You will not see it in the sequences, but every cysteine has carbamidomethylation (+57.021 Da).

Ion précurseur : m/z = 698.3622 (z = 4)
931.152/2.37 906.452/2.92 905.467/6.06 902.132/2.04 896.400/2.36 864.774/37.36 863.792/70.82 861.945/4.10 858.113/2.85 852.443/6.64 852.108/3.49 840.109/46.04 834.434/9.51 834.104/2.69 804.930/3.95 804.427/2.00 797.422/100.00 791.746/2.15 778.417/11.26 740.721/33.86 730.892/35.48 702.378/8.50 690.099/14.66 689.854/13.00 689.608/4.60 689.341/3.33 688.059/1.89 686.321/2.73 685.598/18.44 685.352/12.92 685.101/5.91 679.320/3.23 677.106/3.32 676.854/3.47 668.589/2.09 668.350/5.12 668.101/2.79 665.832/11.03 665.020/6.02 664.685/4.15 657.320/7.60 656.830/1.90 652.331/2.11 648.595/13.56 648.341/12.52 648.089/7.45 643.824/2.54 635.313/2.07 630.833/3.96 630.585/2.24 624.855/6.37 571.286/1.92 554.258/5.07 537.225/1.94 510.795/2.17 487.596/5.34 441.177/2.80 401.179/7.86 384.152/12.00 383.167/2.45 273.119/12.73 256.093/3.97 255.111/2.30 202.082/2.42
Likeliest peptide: SNAQGIDLNRNFPDLDRIVYVNEK
ID confidence: 99%
Modifications: none; Mass error: +3.6 ppm; Backbone bonds with an ion: 12 of 23; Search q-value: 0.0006
Marked peaks: 652.33 is y5, 510.80 is y8²⁺, 624.86 is y10²⁺, 730.89 is y12²⁺, 487.60 is y12³⁺, 804.43 is y13²⁺, 664.69 is y16³⁺, 702.38 is y17³⁺, 740.72 is y18³⁺, 778.42 is y19³⁺, 797.42 is y20³⁺, 840.11 is y21³⁺, 863.79 is y22³⁺, 648.09 is y22⁴⁺, 202.08 is b2, 273.12 is b3, 401.18 is b4, 571.29 is b6, 686.32 is b7, 665.83 is b12²⁺, 635.31 is y5-NH3, 852.44 is y14-H2O²⁺, 255.11 is b3-H2O, 256.09 is b3-NH3, 383.17 is b4-H2O, 384.15 is b4-NH3, 441.18 is b5-NH3, 554.26 is b6-NH3, 896.40 is b9-NH3, 656.83 is b12-H2O²⁺, 657.32 is b12-NH3²⁺, 648.34 is y22⁴⁺ isotope, 648.60 is y22⁴⁺ 2nd isotope, 665.02 is y16³⁺ isotope

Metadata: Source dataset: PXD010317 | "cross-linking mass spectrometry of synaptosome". Sample source (organism): Mus musculus. Experimental condition: run type: fraction series; strain: C57BL/6; material: cerebellum; extract: synaptosome fraction; treatment: DSSO cross-linking; fraction: SCX fraction 17. The proteins underwent trypsin digestion. Spectra from LTQ Orbitrap Elite, fragmentation method CID.